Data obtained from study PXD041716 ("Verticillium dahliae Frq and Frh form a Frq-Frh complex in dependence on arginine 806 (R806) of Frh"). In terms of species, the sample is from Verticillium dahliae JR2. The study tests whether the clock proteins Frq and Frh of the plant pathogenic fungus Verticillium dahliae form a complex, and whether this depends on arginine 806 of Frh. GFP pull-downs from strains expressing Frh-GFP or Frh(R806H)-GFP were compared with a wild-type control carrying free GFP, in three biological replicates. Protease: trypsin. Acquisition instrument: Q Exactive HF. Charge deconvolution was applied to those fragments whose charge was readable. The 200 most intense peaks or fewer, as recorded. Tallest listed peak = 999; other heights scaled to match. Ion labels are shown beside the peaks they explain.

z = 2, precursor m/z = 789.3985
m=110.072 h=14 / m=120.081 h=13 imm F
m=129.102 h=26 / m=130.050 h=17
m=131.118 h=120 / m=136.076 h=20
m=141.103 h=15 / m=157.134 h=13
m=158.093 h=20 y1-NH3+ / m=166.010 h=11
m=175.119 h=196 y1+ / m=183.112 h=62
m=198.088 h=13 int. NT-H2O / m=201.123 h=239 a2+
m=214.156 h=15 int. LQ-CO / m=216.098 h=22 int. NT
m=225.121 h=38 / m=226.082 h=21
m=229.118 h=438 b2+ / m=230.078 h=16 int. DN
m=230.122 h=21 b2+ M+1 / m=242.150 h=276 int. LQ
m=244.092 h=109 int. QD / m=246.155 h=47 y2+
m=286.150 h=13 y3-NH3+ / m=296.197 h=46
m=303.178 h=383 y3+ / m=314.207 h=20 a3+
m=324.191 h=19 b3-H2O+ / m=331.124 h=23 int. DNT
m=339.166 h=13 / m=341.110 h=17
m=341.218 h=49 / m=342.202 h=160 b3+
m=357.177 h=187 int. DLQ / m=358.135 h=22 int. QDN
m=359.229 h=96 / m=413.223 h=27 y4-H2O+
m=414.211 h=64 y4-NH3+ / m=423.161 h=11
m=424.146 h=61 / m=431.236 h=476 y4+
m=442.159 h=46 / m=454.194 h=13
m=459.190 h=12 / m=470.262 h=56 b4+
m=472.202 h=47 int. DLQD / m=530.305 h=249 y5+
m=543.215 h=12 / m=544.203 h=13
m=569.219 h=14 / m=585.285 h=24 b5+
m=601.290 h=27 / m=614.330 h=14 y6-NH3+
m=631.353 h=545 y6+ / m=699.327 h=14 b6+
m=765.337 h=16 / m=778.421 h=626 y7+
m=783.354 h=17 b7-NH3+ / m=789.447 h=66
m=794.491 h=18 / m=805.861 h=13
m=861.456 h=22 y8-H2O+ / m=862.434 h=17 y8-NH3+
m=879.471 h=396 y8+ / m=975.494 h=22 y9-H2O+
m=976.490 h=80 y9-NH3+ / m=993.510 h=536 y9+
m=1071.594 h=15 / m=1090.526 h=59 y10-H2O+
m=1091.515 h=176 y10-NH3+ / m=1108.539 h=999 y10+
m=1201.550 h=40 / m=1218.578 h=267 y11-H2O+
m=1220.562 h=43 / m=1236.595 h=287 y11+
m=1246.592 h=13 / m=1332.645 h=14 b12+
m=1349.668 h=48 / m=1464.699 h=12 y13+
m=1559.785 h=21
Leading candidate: LDLQDNTFTVQGAR - 99%
Modifications: none
Formula: C67H108N20O24
Calculated mass: 1576.7845 Da
Error: -1.3 ppm
Matched intensity: 87%
Bond coverage: 13 of 13
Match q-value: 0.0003
Measured neutral mass: 1576.782 Da
Cleavage: one end was not made by the enzyme
Order taken from the database: none